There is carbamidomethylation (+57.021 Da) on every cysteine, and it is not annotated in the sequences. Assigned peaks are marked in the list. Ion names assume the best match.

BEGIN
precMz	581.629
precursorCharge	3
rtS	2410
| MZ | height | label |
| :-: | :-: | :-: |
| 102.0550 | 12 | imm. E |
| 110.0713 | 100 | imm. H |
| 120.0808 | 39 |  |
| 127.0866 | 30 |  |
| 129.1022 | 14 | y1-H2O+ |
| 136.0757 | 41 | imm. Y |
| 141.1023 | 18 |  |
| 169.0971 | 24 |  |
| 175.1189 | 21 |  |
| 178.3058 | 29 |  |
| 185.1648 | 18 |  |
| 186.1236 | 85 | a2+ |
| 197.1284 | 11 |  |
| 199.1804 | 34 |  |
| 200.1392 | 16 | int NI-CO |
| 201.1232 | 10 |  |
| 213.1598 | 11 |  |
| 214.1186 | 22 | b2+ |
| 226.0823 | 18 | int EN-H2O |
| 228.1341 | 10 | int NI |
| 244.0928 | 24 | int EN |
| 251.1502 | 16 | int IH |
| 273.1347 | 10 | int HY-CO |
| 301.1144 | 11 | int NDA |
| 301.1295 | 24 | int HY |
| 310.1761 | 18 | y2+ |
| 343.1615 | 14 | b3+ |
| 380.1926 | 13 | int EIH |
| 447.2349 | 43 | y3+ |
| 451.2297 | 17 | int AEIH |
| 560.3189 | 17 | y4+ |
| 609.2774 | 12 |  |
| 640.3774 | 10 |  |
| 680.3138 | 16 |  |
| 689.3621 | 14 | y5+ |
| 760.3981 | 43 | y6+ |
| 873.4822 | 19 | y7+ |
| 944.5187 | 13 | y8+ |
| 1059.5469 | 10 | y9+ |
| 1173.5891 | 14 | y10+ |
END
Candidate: NVENINDALAEIHYK - almost certain, 99%
Chemical formula: C76H119N21O26
Theoretical neutral mass: 1741.8635 Da
Share of listed intensity explained: 69%
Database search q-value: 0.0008
Cleavage: one end was not made by the enzyme
Residues whose order the peaks leave open: N1-V2, N4-I5, Y14-K15

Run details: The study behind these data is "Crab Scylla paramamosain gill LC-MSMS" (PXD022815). The sample is from Scylla paramamosain. Protein digestion was performed with trypsin. Fragmentation by HCD; spectra measured on Orbitrap Fusion Lumos.